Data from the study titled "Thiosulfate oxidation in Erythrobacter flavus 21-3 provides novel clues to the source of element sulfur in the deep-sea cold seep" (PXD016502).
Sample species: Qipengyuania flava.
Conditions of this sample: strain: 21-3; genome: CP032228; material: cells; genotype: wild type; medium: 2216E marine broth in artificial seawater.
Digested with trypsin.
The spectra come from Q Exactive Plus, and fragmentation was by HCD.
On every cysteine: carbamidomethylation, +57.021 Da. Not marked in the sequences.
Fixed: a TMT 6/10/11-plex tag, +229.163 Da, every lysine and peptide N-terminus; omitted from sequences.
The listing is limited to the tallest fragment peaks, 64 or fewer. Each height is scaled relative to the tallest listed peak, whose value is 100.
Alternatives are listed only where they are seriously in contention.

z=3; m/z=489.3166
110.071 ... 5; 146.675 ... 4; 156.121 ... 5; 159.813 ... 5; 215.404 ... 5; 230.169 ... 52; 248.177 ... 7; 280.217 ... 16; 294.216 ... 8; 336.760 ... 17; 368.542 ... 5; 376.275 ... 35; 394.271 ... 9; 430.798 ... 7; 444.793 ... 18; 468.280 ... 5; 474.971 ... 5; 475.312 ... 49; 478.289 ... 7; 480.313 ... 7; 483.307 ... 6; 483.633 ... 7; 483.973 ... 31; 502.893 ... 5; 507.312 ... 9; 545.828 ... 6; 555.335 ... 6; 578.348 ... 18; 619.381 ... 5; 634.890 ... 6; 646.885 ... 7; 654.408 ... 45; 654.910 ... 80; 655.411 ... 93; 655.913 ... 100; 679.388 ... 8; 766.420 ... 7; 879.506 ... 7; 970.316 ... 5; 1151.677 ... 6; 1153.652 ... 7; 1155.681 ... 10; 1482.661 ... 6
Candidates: {"KLSTAMK": "99%"}
Elemental formula: C57[13C]12H123N12[15N]3O16S | Precursor mass error: -1.8 ppm | Bonds covered: 6 of 6 | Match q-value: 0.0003 | Precursor neutral mass: 1464.928 Da
Fragment assignments: 230.17: tag ion, 376.28: y_1, 444.79: b_4++, 578.35: y_3, 394.27: b_3++, 507.31: y_2, 294.22: b_1++, 679.39: y_4, 480.31: b_5++, 766.42: y_5, 483.63: prec-NH3+++, 879.51: y_6, 483.31: prec-H2O+++, 545.83: b_6++